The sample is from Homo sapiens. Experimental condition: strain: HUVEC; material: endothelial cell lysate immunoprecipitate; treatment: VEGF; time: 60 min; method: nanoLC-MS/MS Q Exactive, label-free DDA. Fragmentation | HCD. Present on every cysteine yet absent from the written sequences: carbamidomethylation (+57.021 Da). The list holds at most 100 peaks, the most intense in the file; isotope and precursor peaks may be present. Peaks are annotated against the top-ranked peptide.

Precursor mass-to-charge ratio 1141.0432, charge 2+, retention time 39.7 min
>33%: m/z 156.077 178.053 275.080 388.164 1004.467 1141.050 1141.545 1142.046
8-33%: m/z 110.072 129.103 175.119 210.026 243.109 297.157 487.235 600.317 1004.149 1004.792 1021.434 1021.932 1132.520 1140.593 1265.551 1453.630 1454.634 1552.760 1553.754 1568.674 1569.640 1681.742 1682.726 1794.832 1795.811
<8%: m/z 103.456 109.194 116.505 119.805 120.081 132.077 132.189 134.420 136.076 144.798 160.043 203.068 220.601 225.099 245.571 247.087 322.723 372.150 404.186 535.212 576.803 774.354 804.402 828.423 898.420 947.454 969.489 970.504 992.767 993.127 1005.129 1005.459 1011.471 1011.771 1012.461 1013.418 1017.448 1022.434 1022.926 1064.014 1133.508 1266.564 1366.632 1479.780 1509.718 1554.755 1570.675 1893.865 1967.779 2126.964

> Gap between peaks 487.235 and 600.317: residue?
Gap of 113.082 observed, consistent with residue mass 113.084 for leucine or isoleucine (L/I).

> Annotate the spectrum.
y1: 156.077
y2: 243.109
y3: 372.150
y4: 535.212
y9: 1265.551
y10: 1366.632
y11: 1453.630
y12: 1568.674
y13: 1681.742
y14: 1794.832
y15++: 947.454
b2: 275.080
b3: 388.164
b4: 487.235
b5: 600.317
b7: 828.423
y2-H2O: 225.099
b8-NH3: 898.420
b16-NH3++: 1011.471
a2: 247.087
parent-NH3++: 1132.520
immonium H: 110.072
immonium Y: 136.076
y9 isotope: 1266.564
y11 isotope: 1454.634

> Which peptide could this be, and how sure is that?
NCIVLIDSTPYRQWYESH - 99%

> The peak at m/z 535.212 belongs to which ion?
m/z 535.212 represents y4, namely the last 4 residues (YESH), charge 1+.

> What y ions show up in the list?
y1, y2, y3, y4, y9, y10, y11, y12, y13, y14 and y15.

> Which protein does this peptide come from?
Small ribosomal subunit protein eS8 (RPS8, P62241), residues 99 to 116.

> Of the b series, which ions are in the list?
b2, b3, b4, b5 and b7.